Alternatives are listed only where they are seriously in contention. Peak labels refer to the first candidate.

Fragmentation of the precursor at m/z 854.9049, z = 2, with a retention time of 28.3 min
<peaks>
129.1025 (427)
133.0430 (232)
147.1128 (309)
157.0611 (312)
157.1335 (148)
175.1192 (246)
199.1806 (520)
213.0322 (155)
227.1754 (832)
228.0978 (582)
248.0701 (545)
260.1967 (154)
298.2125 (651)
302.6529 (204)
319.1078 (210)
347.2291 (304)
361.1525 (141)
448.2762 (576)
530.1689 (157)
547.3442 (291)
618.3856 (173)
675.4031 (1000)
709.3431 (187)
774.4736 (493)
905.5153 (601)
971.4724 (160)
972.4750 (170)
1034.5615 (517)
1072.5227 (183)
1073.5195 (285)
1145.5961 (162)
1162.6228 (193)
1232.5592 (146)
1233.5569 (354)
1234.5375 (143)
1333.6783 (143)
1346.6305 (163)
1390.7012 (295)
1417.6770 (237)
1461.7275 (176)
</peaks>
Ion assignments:
y1: 147.1128
y2: 260.1967
y3: 347.2291
y4: 448.2762
y5: 547.3442
y6: 618.3856
y7: 675.4031
y8: 774.4736
y9: 905.5153
y10: 1034.5615
y11: 1162.6228
y13: 1333.6783
y14: 1390.7012
y15: 1461.7275
b2: 248.0701
b3: 319.1078
y1-H2O: 129.1025
y11-NH3: 1145.5961
b6-NH3: 530.1689
imm. C(cam): 133.0430
First choice: SC(+57.02)AGGNQEMVGAVTSLK
Posterior probability: 99%
Calculated monoisotopic mass: 1707.7920 Da
Precursor error: +1.9 ppm
Matched intensity: 54%
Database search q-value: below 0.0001
Precursor neutral mass: 1707.795 Da

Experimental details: Species of origin: Echinococcus multilocularis. Conditions of this sample: material: metacestode vesicle tissue; method: nanoLC C18, Q Exactive, data-dependent label-free. Digestion protease: trypsin. Precursors were fragmented using HCD.